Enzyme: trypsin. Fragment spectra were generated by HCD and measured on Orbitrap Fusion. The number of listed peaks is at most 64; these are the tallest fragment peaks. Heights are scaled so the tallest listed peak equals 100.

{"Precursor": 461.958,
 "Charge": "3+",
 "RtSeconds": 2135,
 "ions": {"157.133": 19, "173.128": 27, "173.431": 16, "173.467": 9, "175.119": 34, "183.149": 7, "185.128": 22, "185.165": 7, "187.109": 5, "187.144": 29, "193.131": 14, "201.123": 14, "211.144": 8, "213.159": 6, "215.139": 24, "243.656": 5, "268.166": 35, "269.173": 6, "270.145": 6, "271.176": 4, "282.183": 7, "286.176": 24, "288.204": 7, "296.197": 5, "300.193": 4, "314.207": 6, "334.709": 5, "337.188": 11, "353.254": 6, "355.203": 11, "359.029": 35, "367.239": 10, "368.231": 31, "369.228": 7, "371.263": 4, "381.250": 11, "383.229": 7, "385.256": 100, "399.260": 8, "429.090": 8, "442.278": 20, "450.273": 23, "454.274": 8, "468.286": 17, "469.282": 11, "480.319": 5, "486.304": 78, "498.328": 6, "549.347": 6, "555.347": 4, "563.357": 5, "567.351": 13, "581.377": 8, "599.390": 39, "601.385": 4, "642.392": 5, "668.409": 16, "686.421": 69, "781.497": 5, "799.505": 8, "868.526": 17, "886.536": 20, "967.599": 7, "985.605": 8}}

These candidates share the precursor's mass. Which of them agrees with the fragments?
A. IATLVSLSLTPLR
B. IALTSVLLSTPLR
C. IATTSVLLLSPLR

IATLVSLSLTPLR (A).

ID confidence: 99%
Ions assigned:
385.26: y3
486.30: y4
686.42: y6
599.39: y5
268.17: b3-H2O
175.12: y1
368.23: y3-NH3
187.14: int TL-CO
173.13: int SL-CO
215.14: int TL
286.18: b3
185.13: b2
886.54: y8
157.13: a2
868.53: y8-H2O
668.41: y6-H2O
193.13: y3++
201.12: int SL
567.35: b6-H2O
381.25: b4-H2O
469.28: y4-NH3
799.51: y7
985.61: y9
581.38: y5-H2O
211.14: int PL
399.26: b4
185.17: int LV-CO
282.18: int LVS-H2O
183.15: int PL-CO
967.60: y9-H2O
288.20: y2
314.21: int TLV
213.16: int LV
498.33: b5
480.32: b5-H2O
296.20: int TLV-H2O
187.11: int VS
781.50: y7-H2O
243.66: y4++
334.71: y6-H2O++
271.18: y2-NH3
371.26: a4
300.19: int LVS